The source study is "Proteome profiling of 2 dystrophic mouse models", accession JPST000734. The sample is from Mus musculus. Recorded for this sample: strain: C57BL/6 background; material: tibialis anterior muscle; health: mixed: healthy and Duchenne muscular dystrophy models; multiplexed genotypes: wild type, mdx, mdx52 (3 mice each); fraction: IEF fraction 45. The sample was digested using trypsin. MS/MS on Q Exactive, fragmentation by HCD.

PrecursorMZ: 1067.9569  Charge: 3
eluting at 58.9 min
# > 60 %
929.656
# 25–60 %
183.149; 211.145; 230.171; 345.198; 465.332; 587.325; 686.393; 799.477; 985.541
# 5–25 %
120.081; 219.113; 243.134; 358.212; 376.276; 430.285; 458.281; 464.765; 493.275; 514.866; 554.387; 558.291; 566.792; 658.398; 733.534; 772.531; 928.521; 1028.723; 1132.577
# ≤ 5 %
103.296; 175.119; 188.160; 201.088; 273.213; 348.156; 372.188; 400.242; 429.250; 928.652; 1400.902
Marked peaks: 376.276 is y1, 733.534 is y2, 929.656 is y4, 465.332 is y4++, 1028.723 is y5, 514.866 is y5++, 345.198 is b1, 458.281 is b2, 587.325 is b3, 686.393 is b4, 799.477 is b5, 928.521 is b6, 985.541 is b7, 1132.577 is b8, 430.285 is a2, 658.398 is a4, 183.149 is int. PL-CO, 201.088 is int. AE, 211.145 is int. PL, 219.113 is int. FA, 243.134 is int. IE, 348.156 is int. FAE, 358.212 is int. PLF, 372.188 is int. LSGN, 429.250 is int. PLFA, 554.387 is int. PVK(tmt), 558.291 is int. PLFAE, 120.081 is imm. F, 230.171 is whole tag
Call: (tmt)-DIEVLEGM(ox)PLFAELSGNLVPVK(tmt)K(tmt) - 99%
Modified residues: a TMT 6/10/11-plex tag on the N-terminus, oxidation on M8, a TMT 6/10/11-plex tag on K22 and a TMT 6/10/11-plex tag on K23 | Molecular formula: C138[13C]12H248N29[15N]3O41S | Calculated mass: 3200.8339 Da | Explained intensity: 89% | From protein: Ankyrin-1 (Ank1, Q02357)